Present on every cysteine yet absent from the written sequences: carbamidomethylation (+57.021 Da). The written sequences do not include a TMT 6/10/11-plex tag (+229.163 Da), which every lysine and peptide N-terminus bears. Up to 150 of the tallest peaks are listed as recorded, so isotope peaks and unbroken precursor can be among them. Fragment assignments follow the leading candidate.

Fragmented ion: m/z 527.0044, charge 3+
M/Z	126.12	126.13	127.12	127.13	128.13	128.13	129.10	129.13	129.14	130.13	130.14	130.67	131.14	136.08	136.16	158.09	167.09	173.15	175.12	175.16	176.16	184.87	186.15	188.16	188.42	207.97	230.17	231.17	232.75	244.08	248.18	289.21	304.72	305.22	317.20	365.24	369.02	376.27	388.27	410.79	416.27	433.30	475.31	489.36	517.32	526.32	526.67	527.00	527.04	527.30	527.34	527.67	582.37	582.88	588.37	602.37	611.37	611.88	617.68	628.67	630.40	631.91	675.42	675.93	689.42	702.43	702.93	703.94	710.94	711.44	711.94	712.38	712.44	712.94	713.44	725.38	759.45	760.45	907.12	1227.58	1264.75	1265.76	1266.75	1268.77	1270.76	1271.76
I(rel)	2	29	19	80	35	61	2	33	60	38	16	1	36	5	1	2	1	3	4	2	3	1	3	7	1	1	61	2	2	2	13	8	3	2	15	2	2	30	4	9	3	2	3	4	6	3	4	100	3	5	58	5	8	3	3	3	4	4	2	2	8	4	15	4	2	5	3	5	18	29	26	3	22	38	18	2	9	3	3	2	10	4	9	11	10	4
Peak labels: 376.27 y(1)+ +K; 410.79 y(3)++ +SK; 475.31 y(4)++ +E; 582.37 y(6)++ +TL; 631.91 y(7)++ +V; 317.20 b(1)+ +S; 416.27 b(2)+ +V; 517.32 b(3)+ +T; 630.40 b(4)+ +L; 759.45 b(5)+ +E; 602.37 b(7)++ +SK; 289.21 a(1)+; 388.27 a(2)+; 527.00 precursor+++; 230.17 tag ion; 126.12 reporter; 126.13 reporter; 127.12 reporter; 127.13 reporter; 128.13 reporter; 128.13 reporter; 129.13 reporter; 129.14 reporter; 130.13 reporter; 130.14 reporter; 131.14 reporter; 231.17 tag ion 13C; 527.34 precursor+++ 13C; 527.67 precursor+++ 13C2; 582.88 y(6)++ 13C; 760.45 b(5)+ 13C
Likeliest peptide: SVTLESKK
Posterior probability: 0.98
Molecular formula: C62[13C]12H130N13[15N]3O20; Calculated mass: 1577.9961 Da; Precursor error: -3.0 ppm; Intensity explained: 69%; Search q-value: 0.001; From protein: Small ribosomal subunit protein uS9m (MRPS9, P82933); Protein's organism: Homo sapiens; Observed mass: 1577.991 Da

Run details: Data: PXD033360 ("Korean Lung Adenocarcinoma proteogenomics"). Source species: Homo sapiens. Experimental condition: material: lung tissue; clinical group: never-smoker lung adenocarcinoma without EGFR or ALK alteration; extract: tryptic peptides, high-pH reversed-phase fraction, global proteome; fraction: 16. Digestion protease: trypsin. For these measurements the instrument was Q Exactive and fragmentation was done by HCD.